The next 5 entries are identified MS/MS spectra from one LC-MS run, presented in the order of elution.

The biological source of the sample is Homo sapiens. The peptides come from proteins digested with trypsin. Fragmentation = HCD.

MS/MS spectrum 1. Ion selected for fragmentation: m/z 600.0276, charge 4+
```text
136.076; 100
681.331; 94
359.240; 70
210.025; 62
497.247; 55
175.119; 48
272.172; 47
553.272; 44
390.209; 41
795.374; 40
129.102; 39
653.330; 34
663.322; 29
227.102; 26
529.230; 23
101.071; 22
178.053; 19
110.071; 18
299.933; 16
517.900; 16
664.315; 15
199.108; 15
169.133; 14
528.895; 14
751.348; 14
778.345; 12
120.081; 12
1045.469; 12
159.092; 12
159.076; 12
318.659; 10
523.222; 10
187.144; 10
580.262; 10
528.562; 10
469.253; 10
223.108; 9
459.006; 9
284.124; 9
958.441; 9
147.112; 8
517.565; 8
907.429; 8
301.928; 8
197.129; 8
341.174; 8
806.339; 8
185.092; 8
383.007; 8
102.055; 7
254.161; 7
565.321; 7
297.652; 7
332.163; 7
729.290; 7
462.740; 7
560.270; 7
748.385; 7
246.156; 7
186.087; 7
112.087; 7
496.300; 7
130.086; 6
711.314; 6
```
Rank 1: RPGGEPSPEGTTGQSYNQYSQR with an M+1 precursor
Conf.: 90%
Formula: C99H150N32O38
Annotated peaks:
mz,ion
136.076,immonium Y
681.331,b7
497.247,b5
175.119,y1
553.272,y4
390.209,y3
795.374,y6
663.322,b7-H2O
227.102,internal EP
101.071,immonium Q
199.108,internal EP-CO
778.345,y6-NH3
1045.469,y8
159.076,internal GT
469.253,a5
284.124,internal GEP
958.441,y7
907.429,b9
185.092,internal PS
102.055,immonium E
254.161,b2
297.652,b6++
332.163,b7-H2O++
186.087,internal GQ
112.087,immonium R-NH3
711.314,b15-NH3++

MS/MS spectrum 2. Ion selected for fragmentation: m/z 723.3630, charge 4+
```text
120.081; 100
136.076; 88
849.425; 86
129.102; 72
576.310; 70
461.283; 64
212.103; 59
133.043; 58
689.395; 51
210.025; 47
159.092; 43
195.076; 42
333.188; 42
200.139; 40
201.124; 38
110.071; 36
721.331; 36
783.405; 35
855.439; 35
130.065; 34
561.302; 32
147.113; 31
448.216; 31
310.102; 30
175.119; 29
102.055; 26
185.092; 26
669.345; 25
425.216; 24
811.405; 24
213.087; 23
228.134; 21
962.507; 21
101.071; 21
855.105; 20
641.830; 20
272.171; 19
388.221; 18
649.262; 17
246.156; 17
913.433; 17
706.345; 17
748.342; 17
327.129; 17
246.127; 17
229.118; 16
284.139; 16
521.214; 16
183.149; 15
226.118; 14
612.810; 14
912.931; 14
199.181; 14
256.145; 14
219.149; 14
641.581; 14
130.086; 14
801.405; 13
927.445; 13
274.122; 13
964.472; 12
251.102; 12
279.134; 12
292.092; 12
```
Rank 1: NPDPWAKNLNEKDYELLC[Carbamidomethyl]LDGTRK with an M+1 precursor
Conf.: 90%
Formula: C126H197N35O41S
Annotated peaks:
mz,ion
136.076,immonium Y
849.425,y7
129.102,y1-H2O
576.310,y5
461.283,y4
212.103,b2
133.043,immonium C(cam)
689.395,y6
159.092,immonium W
195.076,b2-NH3
855.439,y21+++ 13C
147.113,y1
310.102,b3-NH3
102.055,immonium E
425.216,y7++
962.507,y8
855.105,y21+++
641.830,y21++++ 13C
327.129,b3
641.581,y21++++
130.086,y1-NH3

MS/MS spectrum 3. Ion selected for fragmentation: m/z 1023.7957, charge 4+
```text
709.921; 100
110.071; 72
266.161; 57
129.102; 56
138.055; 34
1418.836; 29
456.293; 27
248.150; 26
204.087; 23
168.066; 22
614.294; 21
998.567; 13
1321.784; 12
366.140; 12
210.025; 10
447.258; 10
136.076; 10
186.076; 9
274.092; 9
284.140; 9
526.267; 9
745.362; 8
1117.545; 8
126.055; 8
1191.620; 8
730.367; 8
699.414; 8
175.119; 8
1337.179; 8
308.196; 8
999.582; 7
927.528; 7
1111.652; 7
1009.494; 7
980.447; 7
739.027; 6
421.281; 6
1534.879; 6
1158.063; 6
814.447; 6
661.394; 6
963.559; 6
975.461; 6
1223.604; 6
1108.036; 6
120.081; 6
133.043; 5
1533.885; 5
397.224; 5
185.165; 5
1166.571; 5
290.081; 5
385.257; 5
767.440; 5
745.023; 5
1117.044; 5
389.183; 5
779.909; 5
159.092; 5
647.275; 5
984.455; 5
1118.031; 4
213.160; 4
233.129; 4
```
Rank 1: HKPWLEPTYHGIVTENDNTVLLDPPLIALDKDAPLR with an M+1 precursor
Conf.: 90%
Formula: C187H292N48O55
Annotated peaks:
mz,ion
709.921,y13++
110.071,immonium H
266.161,b2
1418.836,y13
456.293,y4
248.150,b2-H2O
998.567,y9
1321.784,y12
136.076,immonium Y
284.140,internal PW
526.267,internal PWLE
745.362,b19+++ 13C
1117.545,b19++ 13C
730.367,b12++
699.414,y6
175.119,y1
1337.179,b23++
308.196,internal PPL
927.528,y8
1111.652,y10
1009.494,b17++
421.281,internal PPLI
1534.879,y14 13C
1158.063,b20-NH3++
814.447,y7
661.394,y12++
1108.036,b19-H2O++
1533.885,y14
397.224,internal PWL
185.165,internal IV-CO
1166.571,b20++
385.257,y3
767.440,y14++
745.023,b19+++
1117.044,b19++
779.909,b13++
159.092,immonium W
213.160,internal IV

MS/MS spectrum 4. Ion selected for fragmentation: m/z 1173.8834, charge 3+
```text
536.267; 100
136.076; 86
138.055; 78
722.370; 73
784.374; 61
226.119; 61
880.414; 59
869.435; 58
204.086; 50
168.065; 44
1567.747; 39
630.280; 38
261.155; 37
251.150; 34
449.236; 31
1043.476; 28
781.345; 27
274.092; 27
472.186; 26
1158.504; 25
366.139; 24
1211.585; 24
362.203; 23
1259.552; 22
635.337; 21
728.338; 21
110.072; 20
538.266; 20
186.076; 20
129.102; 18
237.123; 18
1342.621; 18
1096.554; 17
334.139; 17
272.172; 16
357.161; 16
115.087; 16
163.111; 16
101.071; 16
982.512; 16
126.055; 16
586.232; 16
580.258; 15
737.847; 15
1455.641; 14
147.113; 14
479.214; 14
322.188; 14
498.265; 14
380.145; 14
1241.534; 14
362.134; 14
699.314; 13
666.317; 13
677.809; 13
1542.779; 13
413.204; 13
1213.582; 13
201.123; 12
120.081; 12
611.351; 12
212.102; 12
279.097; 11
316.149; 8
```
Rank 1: IHATDQDVYDTLTYSLDPQMDNLFSVSSTGGK with an M+1 precursor
Conf.: 90%
Formula: C152H232N38O56S
Annotated peaks:
mz,ion
536.267,y6
136.076,immonium Y
722.370,y8
784.374,y15++
226.119,internal PQ
880.414,b8
869.435,y9
1567.747,y15
630.280,b11++
261.155,y3
251.150,b2
449.236,y5
1043.476,b9
781.345,b7
472.186,internal DPQM
1158.504,b10
1211.585,y12
362.203,y4
1259.552,b11
635.337,y7
728.338,b13-H2O++
110.072,immonium H
538.266,b5
129.102,y1-H2O
1342.621,y13
1096.554,y11
357.161,internal PQM
101.071,immonium Q
982.512,y10
586.232,internal PQMDN
147.113,y1
479.214,internal VYDT
322.188,b3
380.145,internal YDT
1241.534,b11-H2O
362.134,internal YDT-H2O
699.314,internal PQMDNL
666.317,b6
677.809,b12-H2O++
413.204,internal SLDP
201.123,internal SL
120.081,immonium F
279.097,internal YD
316.149,internal SLD

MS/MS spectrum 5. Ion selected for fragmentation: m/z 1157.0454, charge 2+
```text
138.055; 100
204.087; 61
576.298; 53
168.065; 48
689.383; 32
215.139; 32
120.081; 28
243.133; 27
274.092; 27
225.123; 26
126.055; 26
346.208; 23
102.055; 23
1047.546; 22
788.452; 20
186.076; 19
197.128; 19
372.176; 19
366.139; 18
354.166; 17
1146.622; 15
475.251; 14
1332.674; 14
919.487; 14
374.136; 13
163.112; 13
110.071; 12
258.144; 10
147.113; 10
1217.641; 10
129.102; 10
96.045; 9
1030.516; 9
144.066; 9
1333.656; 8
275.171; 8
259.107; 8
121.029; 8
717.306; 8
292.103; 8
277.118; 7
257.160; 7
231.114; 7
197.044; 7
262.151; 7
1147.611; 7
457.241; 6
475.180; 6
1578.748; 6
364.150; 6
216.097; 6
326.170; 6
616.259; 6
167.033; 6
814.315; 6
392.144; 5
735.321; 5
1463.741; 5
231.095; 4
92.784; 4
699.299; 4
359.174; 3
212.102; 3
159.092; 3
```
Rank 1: ELEFDTNMDAVQMVITEAQK with an M+1 precursor
Conf.: 90%
Formula: C98H158N24O36S2
Annotated peaks:
mz,ion
576.298,y5
689.383,y6
215.139,a2
120.081,immonium F
243.133,b2
225.123,b2-H2O
346.208,y3
102.055,a1
1047.546,y9
788.452,y7
372.176,b3
354.166,b3-H2O
1146.622,y10
475.251,y4
1332.674,y12
919.487,y8
374.136,internal EFD-H2O
258.144,y2-NH3
147.113,y1
1217.641,y11
129.102,y1-H2O
1030.516,y9-NH3
275.171,y2
259.107,internal EF-H2O
717.306,b6-H2O
277.118,internal EF
257.160,y2-H2O
231.114,internal MV
457.241,y4-H2O
364.150,internal FDT
216.097,internal TN
616.259,b5-H2O
392.144,internal EFD
735.321,b6
359.174,internal VQM